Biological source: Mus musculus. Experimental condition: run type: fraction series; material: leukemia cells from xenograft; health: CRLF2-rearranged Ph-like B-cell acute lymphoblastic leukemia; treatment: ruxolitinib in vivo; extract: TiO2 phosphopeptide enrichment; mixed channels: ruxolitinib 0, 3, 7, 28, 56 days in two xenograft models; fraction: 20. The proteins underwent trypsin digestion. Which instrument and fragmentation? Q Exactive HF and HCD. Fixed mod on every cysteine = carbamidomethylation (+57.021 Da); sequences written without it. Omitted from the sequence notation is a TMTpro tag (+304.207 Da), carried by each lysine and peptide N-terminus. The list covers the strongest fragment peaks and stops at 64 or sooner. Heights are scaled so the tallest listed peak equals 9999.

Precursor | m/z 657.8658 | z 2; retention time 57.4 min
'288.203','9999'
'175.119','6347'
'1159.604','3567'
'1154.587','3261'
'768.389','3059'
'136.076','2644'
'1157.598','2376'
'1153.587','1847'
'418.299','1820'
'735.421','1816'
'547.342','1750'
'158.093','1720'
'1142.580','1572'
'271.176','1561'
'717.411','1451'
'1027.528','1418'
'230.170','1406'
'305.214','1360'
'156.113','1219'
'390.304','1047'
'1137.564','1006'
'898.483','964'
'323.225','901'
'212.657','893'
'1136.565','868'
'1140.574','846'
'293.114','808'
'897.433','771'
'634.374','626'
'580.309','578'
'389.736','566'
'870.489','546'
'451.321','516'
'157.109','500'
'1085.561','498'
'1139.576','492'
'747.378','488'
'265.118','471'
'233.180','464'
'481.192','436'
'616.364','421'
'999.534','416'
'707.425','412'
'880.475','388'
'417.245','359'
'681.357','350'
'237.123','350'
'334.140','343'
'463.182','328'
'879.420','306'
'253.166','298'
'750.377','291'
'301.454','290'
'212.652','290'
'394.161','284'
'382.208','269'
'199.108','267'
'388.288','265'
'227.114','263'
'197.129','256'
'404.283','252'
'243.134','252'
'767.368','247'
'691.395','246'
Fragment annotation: y1 175.119, y2 288.203, y3 417.245, y4 580.309, y5 681.357, y6 768.389, y7 897.433, b1 418.299, b2 547.342, b3 634.374, b4 735.421, b5 898.483, b6 1027.528, y1-18 157.109, y1-17 158.093, y2-17 271.176, y6-18 750.377, y7-18 879.420, b3-18 616.364, b4-18 717.411, b5-18 880.475, a1 390.304, a4 707.425, a5 870.489, a6 999.534, internal-TY-28 237.123, internal-EI 243.134, internal-TY 265.118, internal-YE 293.114, internal-TYE 394.161, internal-ESTY 481.192, imm Y 136.076, whole tag 305.214
Possible identities: {"LESTYEIR": "almost certain"}
Modifications: only the fixed ones; Calculated mass: 1313.7152 Da; Intensity explained: 63%; Bonds covered: 7 of 7; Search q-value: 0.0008; Taxon: Mus musculus; Neutral mass: 1313.717 Da; Order taken from the database: none